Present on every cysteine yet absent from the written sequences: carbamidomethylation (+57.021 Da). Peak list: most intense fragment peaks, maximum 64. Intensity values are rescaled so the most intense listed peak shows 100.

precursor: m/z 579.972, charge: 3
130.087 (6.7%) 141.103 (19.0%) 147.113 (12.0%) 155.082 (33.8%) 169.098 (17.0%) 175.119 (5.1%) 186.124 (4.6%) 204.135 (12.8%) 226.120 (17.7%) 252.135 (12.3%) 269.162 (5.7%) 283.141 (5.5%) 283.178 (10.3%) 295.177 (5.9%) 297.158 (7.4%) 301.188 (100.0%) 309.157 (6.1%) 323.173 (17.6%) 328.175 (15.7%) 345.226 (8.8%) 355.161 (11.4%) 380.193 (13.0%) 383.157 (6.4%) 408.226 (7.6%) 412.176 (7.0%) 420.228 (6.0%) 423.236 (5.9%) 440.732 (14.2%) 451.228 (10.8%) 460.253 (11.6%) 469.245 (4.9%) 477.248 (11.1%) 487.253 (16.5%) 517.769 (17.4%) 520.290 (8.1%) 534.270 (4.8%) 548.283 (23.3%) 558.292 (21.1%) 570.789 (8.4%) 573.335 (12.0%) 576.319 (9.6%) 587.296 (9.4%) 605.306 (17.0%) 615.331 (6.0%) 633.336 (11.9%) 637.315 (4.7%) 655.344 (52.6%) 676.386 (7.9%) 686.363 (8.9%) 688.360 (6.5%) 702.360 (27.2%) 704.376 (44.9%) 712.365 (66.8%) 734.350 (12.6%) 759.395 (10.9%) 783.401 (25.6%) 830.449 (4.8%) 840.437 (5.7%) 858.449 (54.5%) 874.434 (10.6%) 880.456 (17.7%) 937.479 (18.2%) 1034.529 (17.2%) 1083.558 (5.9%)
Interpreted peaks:
147.113,y1 +K
204.135,y2 +G
301.188,y3 +P
487.253,y5 +GE
558.292,y6 +A
655.344,y7 +P
328.175,y7(2+)
712.365,y8 +G
783.401,y9 +A
880.456,y10 +P
440.732,y10(2+)
937.479,y11 +G
469.245,y11(2+)
1034.529,y12 +P
517.769,y12(2+)
408.226,b5
576.319,b7 +PA
633.336,b8 +G
704.376,b9 +A
858.449,b11 +PG
1083.558,b14 +PAG
130.087,y1-NH3
186.124,y2-H2O
283.178,y3-H2O
615.331,b8-H2O
686.363,b9-H2O
840.437,b11-H2O
830.449,a11
141.103,int PA-CO
155.082,int GP
169.098,int PA
226.120,int GPA
252.135,int GPP
283.141,int GPAG
297.158,int PAGA
309.157,int GPPG
323.173,int PGPA
355.161,int PAGE
380.193,int PGPAG
420.228,int PPGPA
477.248,int PPGPAG
Possible peptides:
- VGPPGPAGAPGPAGPAGEPGK: near certain
Mods: none; Bond coverage: 14 of 20; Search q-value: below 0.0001; Precursor neutral mass: 1736.894 Da; Stretches of unproven order: V1-G5, P6-A7, G17-E18

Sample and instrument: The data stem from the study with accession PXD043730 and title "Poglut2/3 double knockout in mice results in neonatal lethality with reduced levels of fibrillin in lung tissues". Sample organism: Mus musculus. Digestion was done with trypsin. For these measurements the instrument was Q Exactive and fragmentation was done by HCD.